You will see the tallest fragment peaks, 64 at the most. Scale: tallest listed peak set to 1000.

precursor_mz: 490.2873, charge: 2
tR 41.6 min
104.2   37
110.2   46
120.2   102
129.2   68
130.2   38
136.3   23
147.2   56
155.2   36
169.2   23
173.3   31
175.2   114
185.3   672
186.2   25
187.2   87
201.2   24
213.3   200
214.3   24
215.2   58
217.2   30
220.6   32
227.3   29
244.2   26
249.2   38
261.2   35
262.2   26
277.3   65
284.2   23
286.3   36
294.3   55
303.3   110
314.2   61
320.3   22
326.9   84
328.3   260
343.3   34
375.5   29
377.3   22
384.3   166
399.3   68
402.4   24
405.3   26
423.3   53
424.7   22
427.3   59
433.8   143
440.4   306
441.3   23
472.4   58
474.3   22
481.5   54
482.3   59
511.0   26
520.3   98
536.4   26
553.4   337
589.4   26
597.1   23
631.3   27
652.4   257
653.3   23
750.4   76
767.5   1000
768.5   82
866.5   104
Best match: LVDVIHQR (prob. 0.99)
Modified residues: none
Matched intensity: 73%
Bonds covered: 7 of 7
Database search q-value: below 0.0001
Peak annotations:
y1: 175.2
y2: 303.3
y3: 440.4
y4: 553.4
y4²⁺: 277.3
y5: 652.4
y5²⁺: 326.9
y6: 767.5
y6²⁺: 384.3
y7: 866.5
y7²⁺: 433.8
b2: 213.3
b3: 328.3
b4: 427.3
y2-NH3: 286.3
y3-NH3: 423.3
y4-NH3: 536.4
y6-NH3: 750.4
a2: 185.3
a4: 399.3
immonium H: 110.2
y3+i: 441.3
y5+i: 653.3
y6+i: 768.5

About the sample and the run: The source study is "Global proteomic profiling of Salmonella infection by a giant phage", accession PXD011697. The material is from Salmonella phage SPN3US. Experimental condition: material: cells; medium: M9CA medium with glucose. Cleavage enzyme: trypsin. The mass spectrometer used for acquisition was Orbitrap Fusion Lumos. Fragment masses are of low resolution, good to about 0.5 m/z.